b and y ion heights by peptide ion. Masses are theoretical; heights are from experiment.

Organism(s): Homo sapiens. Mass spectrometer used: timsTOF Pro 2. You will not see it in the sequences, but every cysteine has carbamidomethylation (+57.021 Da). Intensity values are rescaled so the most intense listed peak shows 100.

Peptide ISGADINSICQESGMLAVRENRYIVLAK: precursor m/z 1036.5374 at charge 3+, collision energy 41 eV
[331.234] 83 [y(3)]
[444.209] 100 [b(5)]
[758.368] 67 [b(8)]
[1039.065] 53 [y(18)(2+)]
[1219.138] 63 [y(21)(2+)]
[1276.160] 67 [y(22)(2+)]
[1332.702] 66 [y(23)(2+)]

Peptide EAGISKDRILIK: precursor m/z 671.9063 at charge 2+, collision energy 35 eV
[258.108] 86 [b(3)]
[458.225] 66 [b(5)]
[701.346] 83 [b(7)]
[757.493] 76 [y(6)]
[885.588] 83 [y(7)]
[970.532] 51 [b(9)]
[972.620] 57 [y(8)]
[1083.616] 100 [b(10)]
[1196.700] 17 [b(11)]

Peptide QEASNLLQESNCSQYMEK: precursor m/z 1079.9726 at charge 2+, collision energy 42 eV
[258.108] 59 [b(2)]
[407.196] 91 [y(3)]
[643.305] 100 [b(6)]
[756.389] 27 [b(7)]
[884.447] 61 [b(8)]
[945.380] 71 [y(7)]
[1013.490] 37 [b(9)]
[1100.522] 41 [b(10)]
[1146.455] 88 [y(9)]
[1214.565] 59 [b(11)]
[1516.641] 95 [y(12)]

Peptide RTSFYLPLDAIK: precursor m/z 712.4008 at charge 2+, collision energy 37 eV
[446.261] 100 [y(4)]
[655.320] 51 [b(5)]
[656.398] 83 [y(6)]
[768.404] 72 [b(6)]
[1079.614] 51 [y(9)]
[1093.568] 43 [b(9)]
[1164.605] 75 [b(10)]
[1277.689] 89 [b(11)]

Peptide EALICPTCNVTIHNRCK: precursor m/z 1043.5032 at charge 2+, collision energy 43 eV
[314.171] 100 [b(3)]
[714.346] 43 [y(5)]
[827.430] 40 [y(6)]
[1158.528] 46 [b(10)]
[1259.576] 26 [b(11)]
[1499.721] 47 [y(12)]

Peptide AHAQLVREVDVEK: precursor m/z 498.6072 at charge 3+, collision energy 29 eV
[209.103] 26 [b(2)]
[276.155] 18 [y(2)]
[280.140] 21 [b(3)]
[375.224] 34 [y(3)]
[408.199] 15 [b(4)]
[437.735] 36 [y(7)(2+)]
[453.251] 21 [b(8)(2+)]
[487.269] 14 [y(8)(2+)]
[490.251] 21 [y(4)]
[502.785] 20 [b(9)(2+)]
[521.283] 13 [b(5)]
[543.811] 29 [y(9)(2+)]
[560.299] 61 [b(10)(2+)]
[589.319] 4 [y(5)]
[607.841] 20 [y(10)(2+)]
[609.833] 23 [b(11)(2+)]
[620.352] 17 [b(6)]
[643.359] 100 [y(11)(2+)]
[674.354] 23 [b(12)(2+)]
[711.889] 13 [y(12)(2+)]
[718.362] 14 [y(6)]
[874.463] 14 [y(7)]
[973.531] 20 [y(8)]
[1004.564] 8 [b(9)]
[1086.615] 14 [y(9)]
[1119.591] 21 [b(10)]
[1214.674] 14 [y(10)]

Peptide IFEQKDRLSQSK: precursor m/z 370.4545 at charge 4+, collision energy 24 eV
[234.145] 79 [y(2)]
[359.714] 58 [y(6)(2+)]
[417.227] 67 [y(7)(2+)]
[449.235] 23 [y(4)]
[459.246] 79 [b(7)(2+)]
[481.275] 92 [y(8)(2+)]
[515.788] 38 [b(8)(2+)]
[545.304] 100 [y(9)(2+)]
[559.304] 31 [b(9)(2+)]
[562.320] 33 [y(5)]
[609.826] 64 [y(10)(2+)]
[718.421] 24 [y(6)]
[833.448] 38 [y(7)]
[961.543] 32 [y(8)]

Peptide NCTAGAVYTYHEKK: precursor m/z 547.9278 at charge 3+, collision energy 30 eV
[271.158] 93 [y(4)(2+)]
[275.208] 49 [y(2)]
[352.690] 69 [y(5)(2+)]
[404.250] 58 [y(3)]
[447.166] 41 [b(4)]
[484.745] 88 [y(7)(2+)]
[534.280] 90 [y(8)(2+)]
[541.309] 49 [y(4)]
[569.798] 78 [y(9)(2+)]
[575.224] 50 [b(6)]
[598.309] 78 [y(10)(2+)]
[633.828] 87 [y(11)(2+)]
[674.293] 100 [b(7)]
[684.351] 69 [y(12)(2+)]
[704.373] 56 [y(5)]
[805.420] 22 [y(6)]
[837.356] 22 [b(8)]
[968.484] 75 [y(7)]
[1067.552] 56 [y(8)]
[1138.589] 38 [y(9)]
[1195.611] 39 [y(10)]

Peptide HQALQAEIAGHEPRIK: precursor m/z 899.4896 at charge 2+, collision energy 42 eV
[266.125] 55 [b(2)]
[450.246] 100 [b(4)]
[513.351] 7 [y(4)]
[578.305] 89 [b(5)]
[642.393] 56 [y(5)]
[649.342] 33 [b(6)]
[836.474] 57 [y(7)]
[891.468] 64 [b(8)]
[907.511] 53 [y(8)]
[962.505] 31 [b(9)]
[1019.527] 44 [b(10)]
[1020.595] 43 [y(9)]
[1156.586] 57 [b(11)]
[1220.675] 30 [y(11)]
[1285.628] 25 [b(12)]
[1348.733] 37 [y(12)]
[1461.817] 35 [y(13)]
[1532.854] 45 [y(14)]

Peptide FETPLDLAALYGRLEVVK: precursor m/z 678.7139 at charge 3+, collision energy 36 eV
[277.118] 85 [b(2)]
[294.192] 54 [y(5)(2+)]
[378.166] 39 [b(3)]
[474.292] 15 [y(4)]
[574.345] 90 [y(10)(2+)]
[587.376] 41 [y(5)]
[609.864] 62 [y(11)(2+)]
[666.406] 44 [y(12)(2+)]
[723.919] 52 [y(13)(2+)]
[780.461] 57 [y(14)(2+)]
[800.499] 51 [y(7)]
[828.988] 100 [y(15)(2+)]
[879.512] 44 [y(16)(2+)]
[944.033] 62 [y(17)(2+)]
[944.514] 12 [b(17)(2+)]
[963.562] 46 [y(8)]
[1076.646] 27 [y(9)]
[1147.683] 39 [y(10)]
[1218.720] 28 [y(11)]
[1234.635] 58 [b(11)]
[1331.805] 31 [y(12)]

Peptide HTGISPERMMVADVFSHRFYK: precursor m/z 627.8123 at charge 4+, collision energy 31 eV
[296.135] 70 [b(3)]
[310.176] 68 [y(2)]
[409.219] 52 [b(4)]
[419.222] 14 [y(6)(2+)]
[439.728] 55 [b(8)(2+)]
[457.245] 42 [y(3)]
[492.756] 64 [y(7)(2+)]
[496.251] 47 [b(5)]
[542.290] 74 [y(8)(2+)]
[570.768] 50 [b(10)(2+)]
[593.304] 62 [b(6)]
[599.804] 47 [y(9)(2+)]
[613.346] 68 [y(4)]
[620.302] 95 [b(11)(2+)]
[655.821] 43 [b(12)(2+)]
[713.334] 87 [b(13)(2+)]
[750.405] 80 [y(5)]
[762.869] 75 [b(14)(2+)]
[837.437] 30 [y(6)]
[879.919] 56 [b(16)(2+)]
[958.469] 100 [y(15)(2+)]
[984.505] 33 [y(7)]
[1198.600] 42 [y(9)]